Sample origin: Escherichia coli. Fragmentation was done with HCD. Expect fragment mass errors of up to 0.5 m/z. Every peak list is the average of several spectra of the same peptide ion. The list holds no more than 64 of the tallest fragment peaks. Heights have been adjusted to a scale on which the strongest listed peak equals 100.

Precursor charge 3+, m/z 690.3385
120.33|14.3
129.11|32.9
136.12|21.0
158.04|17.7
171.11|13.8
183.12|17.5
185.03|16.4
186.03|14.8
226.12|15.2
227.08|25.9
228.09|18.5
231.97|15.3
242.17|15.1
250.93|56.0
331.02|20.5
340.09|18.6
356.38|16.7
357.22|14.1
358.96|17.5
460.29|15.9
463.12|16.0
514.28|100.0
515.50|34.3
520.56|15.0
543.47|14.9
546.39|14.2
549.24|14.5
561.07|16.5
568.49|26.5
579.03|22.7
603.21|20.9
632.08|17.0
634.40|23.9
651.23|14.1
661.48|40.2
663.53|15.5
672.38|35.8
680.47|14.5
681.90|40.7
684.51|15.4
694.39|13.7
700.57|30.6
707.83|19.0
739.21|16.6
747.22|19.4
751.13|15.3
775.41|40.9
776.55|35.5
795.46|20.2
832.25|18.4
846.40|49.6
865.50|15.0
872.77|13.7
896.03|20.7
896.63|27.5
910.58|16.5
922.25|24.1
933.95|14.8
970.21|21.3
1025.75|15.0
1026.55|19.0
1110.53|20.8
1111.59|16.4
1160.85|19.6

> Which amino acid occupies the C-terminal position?
Arginine (R)

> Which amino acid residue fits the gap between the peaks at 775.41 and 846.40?
They sit 70.99 apart, and that matches alanine (A) (residue mass 71.04).

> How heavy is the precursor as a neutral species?
By the relation M = (m/z − 1.00728) × 3, M is 2067.994 Da.

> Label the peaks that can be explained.
y(4)	514.28
y(5) +F	661.48
y(6) +N	775.41
y(7) +A	846.40
y(12)(2+)	694.39
y(16)(2+)	896.03
b(9)(2+)	520.56
b(10) +A	1110.53
p-H2O(3+)	684.51
immonium Y	136.12
b(10)+i	1111.59

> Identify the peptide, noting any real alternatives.
DYTDGMKVEALANFPIER (prob. 99%)

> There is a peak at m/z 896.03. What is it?
The ion at m/z 896.03 is y(16)(2+), corresponding to the last 16 residues (TDGMKVEALANFPIER), charge 2+.

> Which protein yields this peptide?
Fumarate reductase iron-sulfur subunit (frdB, P0AC47), residues 84 to 101.

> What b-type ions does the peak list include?
b9 and b10.